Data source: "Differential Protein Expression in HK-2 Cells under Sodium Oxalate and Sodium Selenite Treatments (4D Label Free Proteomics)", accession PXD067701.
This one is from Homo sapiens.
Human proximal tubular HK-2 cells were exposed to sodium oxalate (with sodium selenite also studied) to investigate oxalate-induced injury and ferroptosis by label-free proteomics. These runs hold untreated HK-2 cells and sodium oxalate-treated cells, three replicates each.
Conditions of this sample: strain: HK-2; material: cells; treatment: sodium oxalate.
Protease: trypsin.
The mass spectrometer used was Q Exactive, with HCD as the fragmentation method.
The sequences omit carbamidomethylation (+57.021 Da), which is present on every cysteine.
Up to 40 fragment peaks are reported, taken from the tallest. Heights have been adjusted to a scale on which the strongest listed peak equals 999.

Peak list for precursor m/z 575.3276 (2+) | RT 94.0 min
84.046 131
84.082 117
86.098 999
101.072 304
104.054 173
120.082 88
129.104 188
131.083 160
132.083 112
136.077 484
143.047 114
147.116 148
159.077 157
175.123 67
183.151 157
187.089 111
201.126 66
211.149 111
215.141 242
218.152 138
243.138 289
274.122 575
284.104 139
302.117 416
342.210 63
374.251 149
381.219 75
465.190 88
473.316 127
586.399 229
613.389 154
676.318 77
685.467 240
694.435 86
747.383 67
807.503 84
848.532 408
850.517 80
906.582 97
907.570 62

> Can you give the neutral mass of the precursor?
Subtract 1.00728 from the m/z and multiply the result by 2: 1148.641 Da.

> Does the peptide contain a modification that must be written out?
Negative.

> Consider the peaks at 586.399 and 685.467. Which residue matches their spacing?
The two peaks differ by 99.068; this matches valine (V), residue mass 99.068.

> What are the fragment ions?
147.116: y1 +K; 218.152: y2 +A; 473.316: y5 +VGV; 586.399: y6 +L; 685.467: y7 +V; 848.532: y8 +Y; 302.117: b2 +DW; 129.104: y1-H2O; 201.126: y2-NH3; 284.104: b2-H2O; 274.122: a2; 84.082: imm(K-NH3); 86.098: imm(L/I); 136.077: imm(Y)

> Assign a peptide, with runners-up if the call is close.
DWYVLVGVAK
Estimated probability: 0.99

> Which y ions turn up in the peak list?
y1, y2, y5, y6, y7 and y8.

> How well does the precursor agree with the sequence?
m/z (calc) = 575.3188; error = +15.3 ppm.

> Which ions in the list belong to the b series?
b2.